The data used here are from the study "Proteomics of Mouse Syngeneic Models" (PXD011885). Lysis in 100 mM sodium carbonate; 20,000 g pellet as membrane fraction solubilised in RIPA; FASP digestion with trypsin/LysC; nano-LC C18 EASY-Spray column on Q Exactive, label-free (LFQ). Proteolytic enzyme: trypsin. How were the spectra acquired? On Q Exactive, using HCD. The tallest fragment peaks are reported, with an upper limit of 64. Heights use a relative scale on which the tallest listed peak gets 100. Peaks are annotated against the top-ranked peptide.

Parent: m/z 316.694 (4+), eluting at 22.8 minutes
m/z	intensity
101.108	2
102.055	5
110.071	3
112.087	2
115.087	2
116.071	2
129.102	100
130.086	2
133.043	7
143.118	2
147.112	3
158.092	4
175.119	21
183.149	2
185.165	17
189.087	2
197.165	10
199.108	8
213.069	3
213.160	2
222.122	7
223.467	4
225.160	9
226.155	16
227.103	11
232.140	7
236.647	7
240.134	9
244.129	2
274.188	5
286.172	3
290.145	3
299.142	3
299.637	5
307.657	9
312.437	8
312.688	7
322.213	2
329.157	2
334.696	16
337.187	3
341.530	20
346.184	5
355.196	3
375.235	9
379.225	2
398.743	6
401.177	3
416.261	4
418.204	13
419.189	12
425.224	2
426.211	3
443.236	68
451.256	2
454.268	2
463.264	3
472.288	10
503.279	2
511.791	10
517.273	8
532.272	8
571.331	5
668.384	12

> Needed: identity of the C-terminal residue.
R = arginine.

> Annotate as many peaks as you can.
  101.108 a1
  102.055 imm E
  112.087 imm R-NH3
  158.092 y1-NH3
  175.119 y1
  199.108 internal-PE-CO
  222.122 y4 2+
  223.467 y6 3+
  225.160 b2-NH3
  226.155 internal-KP
  227.103 internal-PE
  232.140 y2
  286.172 y5 2+
  312.437 prec-NH3 4+
  312.688 prec-NH3 4+ iso1
  322.213 b3-NH3
  329.157 y3-NH3
  334.696 y6 2+
  337.187 internal-PEK-H2O
  341.530 y9 3+
  346.184 y3
  355.196 internal-PEK
  379.225 y10 3+
  398.743 y7 2+
  425.224 y4-H2O
  426.211 y4-NH3
  443.236 y4
  451.256 b4-NH3
  463.264 y8 2+
  503.279 y9-NH3 2+
  511.791 y9 2+
  571.331 y5
  668.384 y6

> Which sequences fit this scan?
{"KLPEKPKPNGR": "99%"}

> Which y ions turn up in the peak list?
y1, y2, y3, y4, y5, y6, y7, y8, y9 and y10.

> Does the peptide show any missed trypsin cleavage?
Yes: after K1 (1 in all).